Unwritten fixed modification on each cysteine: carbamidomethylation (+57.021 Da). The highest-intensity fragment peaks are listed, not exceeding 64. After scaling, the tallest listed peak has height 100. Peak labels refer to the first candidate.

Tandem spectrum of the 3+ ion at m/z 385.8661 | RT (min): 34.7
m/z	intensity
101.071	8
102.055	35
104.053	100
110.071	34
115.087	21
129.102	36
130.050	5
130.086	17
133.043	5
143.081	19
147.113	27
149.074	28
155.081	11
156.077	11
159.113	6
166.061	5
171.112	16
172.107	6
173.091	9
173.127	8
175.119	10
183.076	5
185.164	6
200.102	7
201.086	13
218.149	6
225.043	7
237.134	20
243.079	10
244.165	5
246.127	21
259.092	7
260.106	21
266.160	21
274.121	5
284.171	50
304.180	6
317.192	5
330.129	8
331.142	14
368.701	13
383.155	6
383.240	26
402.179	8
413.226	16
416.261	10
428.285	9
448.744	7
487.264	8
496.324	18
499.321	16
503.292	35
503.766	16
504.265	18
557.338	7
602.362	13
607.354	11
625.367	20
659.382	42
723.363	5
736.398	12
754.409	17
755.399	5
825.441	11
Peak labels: 101.071 [immonium Q], 102.055 [immonium E], 104.053 [immonium M], 110.071 [immonium H], 115.087 [internal AA-CO], 129.102 [y_1-H2O], 130.086 [y_1-NH3], 143.081 [internal AA], 147.113 [y_1], 172.107 [internal QA-CO], 173.091 [internal AE-CO], 183.076 [internal AE-H2O], 200.102 [internal QA], 201.086 [internal AE], 237.134 [internal VH], 243.079 [b_2-NH3], 259.092 [internal EE], 260.106 [b_2], 266.160 [y_2-H2O], 284.171 [y_2], 304.180 [y_5-H2O++], 330.129 [internal AEE], 331.142 [b_3], 368.701 [y_6-H2O++], 383.240 [y_3], 402.179 [b_4], 413.226 [y_7++], 448.744 [y_8++], 496.324 [y_4], 503.766 [y_9-H2O++], 504.265 [y_9-NH3++], 607.354 [y_5-H2O], 625.367 [y_5], 736.398 [y_6-H2O], 754.409 [y_6], 825.441 [y_7]
Match: MQAAEELVHK, firm
Mods: none | Chemical formula: C49H82N14O16S | Error: +0.9 ppm | Matched intensity: 68% | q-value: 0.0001 | Protein: Uncharacterized protein (AXG93_903s1110, A0A176VZB9) | Protein positions: 778-787 | Organism: Marchantia polymorpha | Precursor neutral mass: 1154.576 Da | Residues whose order the peaks leave open: M1-Q2

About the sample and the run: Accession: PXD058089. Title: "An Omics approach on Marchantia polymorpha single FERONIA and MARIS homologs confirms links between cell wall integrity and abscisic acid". The sample was sourced from Marchantia polymorpha. Recorded for this sample: run type: fraction series; material: thallus with rhizoids; pooled conditions: Tak-1, Tak-2, Mpfer-1, Mpmri-1; extract: strong cation exchange fractionation; fraction: SCX fraction 7. Proteins were digested with trypsin. MS instrument: Q Exactive Plus | fragmentation: HCD.